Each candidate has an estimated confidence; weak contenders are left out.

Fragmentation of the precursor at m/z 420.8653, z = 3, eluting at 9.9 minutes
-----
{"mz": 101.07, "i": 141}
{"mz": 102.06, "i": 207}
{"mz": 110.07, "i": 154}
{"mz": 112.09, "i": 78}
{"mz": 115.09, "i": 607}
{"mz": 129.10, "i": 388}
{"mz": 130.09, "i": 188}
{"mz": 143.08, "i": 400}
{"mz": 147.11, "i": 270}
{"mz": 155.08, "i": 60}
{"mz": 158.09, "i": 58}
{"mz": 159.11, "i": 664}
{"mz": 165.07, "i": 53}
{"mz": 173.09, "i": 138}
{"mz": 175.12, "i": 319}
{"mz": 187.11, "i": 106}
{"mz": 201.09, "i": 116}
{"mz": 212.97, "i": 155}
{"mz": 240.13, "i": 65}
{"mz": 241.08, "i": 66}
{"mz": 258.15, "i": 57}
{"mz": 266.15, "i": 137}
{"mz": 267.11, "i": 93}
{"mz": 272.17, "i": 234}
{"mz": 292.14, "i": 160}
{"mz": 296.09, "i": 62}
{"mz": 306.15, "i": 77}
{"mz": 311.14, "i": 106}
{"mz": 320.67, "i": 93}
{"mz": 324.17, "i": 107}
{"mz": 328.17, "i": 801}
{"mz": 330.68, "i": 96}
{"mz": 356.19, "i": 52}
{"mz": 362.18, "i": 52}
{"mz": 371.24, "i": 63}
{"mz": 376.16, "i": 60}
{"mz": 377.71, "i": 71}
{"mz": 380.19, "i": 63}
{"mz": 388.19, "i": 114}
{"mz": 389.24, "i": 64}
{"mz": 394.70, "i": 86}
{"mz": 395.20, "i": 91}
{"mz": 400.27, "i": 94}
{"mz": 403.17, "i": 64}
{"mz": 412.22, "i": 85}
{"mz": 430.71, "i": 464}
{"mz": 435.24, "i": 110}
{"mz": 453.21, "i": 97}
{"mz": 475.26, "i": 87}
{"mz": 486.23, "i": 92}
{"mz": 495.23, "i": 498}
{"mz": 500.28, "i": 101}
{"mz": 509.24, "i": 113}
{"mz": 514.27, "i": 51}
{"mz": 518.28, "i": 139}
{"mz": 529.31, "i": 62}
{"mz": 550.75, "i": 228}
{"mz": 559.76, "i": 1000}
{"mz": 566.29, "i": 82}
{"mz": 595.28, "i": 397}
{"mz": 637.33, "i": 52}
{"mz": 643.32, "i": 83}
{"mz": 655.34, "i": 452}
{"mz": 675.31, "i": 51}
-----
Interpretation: AAEEAEEARER - secure
Elemental formula: C49H81N17O22; Theoretical neutral mass: 1259.5742 Da; Source protein: Plectin (PLEC, A0A3Q1MRS3); Position in protein: 2256-2266; Protein's organism: Bos taurus; Observed mass: 1259.574 Da; Residues whose order the peaks leave open: A8-E10
Ions assigned:
-----
{"mz": 101.07, "i": 141} (none)
{"mz": 102.06, "i": 207} (imm(E))
{"mz": 110.07, "i": 154} (none)
{"mz": 112.09, "i": 78} (imm(R-17))
{"mz": 115.09, "i": 607} (a2)
{"mz": 129.10, "i": 388} (none)
{"mz": 130.09, "i": 188} (none)
{"mz": 143.08, "i": 400} (b2)
{"mz": 147.11, "i": 270} (none)
{"mz": 155.08, "i": 60} (none)
{"mz": 158.09, "i": 58} (y1-17)
{"mz": 159.11, "i": 664} (none)
{"mz": 165.07, "i": 53} (none)
{"mz": 173.09, "i": 138} (none)
{"mz": 175.12, "i": 319} (y1)
{"mz": 187.11, "i": 106} (none)
{"mz": 201.09, "i": 116} (none)
{"mz": 212.97, "i": 155} (none)
{"mz": 240.13, "i": 65} (none)
{"mz": 241.08, "i": 66} (none)
{"mz": 258.15, "i": 57} (none)
{"mz": 266.15, "i": 137} (y4^2)
{"mz": 267.11, "i": 93} (none)
{"mz": 272.17, "i": 234} (none)
{"mz": 292.14, "i": 160} (none)
{"mz": 296.09, "i": 62} (none)
{"mz": 306.15, "i": 77} (none)
{"mz": 311.14, "i": 106} (none)
{"mz": 320.67, "i": 93} (none)
{"mz": 324.17, "i": 107} (none)
{"mz": 328.17, "i": 801} (none)
{"mz": 330.68, "i": 96} (y5^2)
{"mz": 356.19, "i": 52} (none)
{"mz": 362.18, "i": 52} (none)
{"mz": 371.24, "i": 63} (none)
{"mz": 376.16, "i": 60} (none)
{"mz": 377.71, "i": 71} (none)
{"mz": 380.19, "i": 63} (none)
{"mz": 388.19, "i": 114} (none)
{"mz": 389.24, "i": 64} (none)
{"mz": 394.70, "i": 86} (none)
{"mz": 395.20, "i": 91} (y6^2)
{"mz": 400.27, "i": 94} (none)
{"mz": 403.17, "i": 64} (none)
{"mz": 412.22, "i": 85} (none)
{"mz": 430.71, "i": 464} (y7^2)
{"mz": 435.24, "i": 110} (none)
{"mz": 453.21, "i": 97} (none)
{"mz": 475.26, "i": 87} (none)
{"mz": 486.23, "i": 92} (y8-18^2)
{"mz": 495.23, "i": 498} (y8^2)
{"mz": 500.28, "i": 101} (none)
{"mz": 509.24, "i": 113} (none)
{"mz": 514.27, "i": 51} (y4-17)
{"mz": 518.28, "i": 139} (none)
{"mz": 529.31, "i": 62} (none)
{"mz": 550.75, "i": 228} (y9-18^2)
{"mz": 559.76, "i": 1000} (y9^2)
{"mz": 566.29, "i": 82} (none)
{"mz": 595.28, "i": 397} (y10^2)
{"mz": 637.33, "i": 52} (none)
{"mz": 643.32, "i": 83} (y5-17)
{"mz": 655.34, "i": 452} (none)
{"mz": 675.31, "i": 51} (none)
-----
Apparently also in the isolation window: SVHELEK (2+, m/z 421.22): y1 147.11, b2 187.11, b3 324.17, y3 389.24, b4 453.21, y4 518.28, b5 566.29, y5 655.34

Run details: The biological source of the sample is Bos taurus. Sample details: strain: German Holstein; material: kidney cortex and medulla; medium: total mixed ration, 15% crude protein. Digestion enzyme: trypsin. Data were collected on Q Exactive HF.